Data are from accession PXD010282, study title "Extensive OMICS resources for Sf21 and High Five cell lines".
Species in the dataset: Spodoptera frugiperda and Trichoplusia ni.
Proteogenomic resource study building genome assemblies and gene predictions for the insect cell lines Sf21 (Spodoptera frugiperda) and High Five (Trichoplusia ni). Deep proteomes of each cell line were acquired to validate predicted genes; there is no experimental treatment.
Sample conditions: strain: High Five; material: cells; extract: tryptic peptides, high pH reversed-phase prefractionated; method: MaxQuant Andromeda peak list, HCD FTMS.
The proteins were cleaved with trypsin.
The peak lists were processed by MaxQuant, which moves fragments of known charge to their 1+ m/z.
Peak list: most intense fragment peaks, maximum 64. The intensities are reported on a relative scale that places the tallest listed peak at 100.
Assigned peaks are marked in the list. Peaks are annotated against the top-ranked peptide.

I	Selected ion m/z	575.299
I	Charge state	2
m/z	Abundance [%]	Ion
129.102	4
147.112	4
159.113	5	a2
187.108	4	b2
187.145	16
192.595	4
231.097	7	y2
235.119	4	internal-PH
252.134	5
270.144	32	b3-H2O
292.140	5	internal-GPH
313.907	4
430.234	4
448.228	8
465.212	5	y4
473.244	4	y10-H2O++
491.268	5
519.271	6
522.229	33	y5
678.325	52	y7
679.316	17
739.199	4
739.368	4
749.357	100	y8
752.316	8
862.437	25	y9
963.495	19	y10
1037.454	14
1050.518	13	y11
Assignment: VSTLAGVGPHPD
Estimated probability: 0.99
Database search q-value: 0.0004 | Species: Trichoplusia ni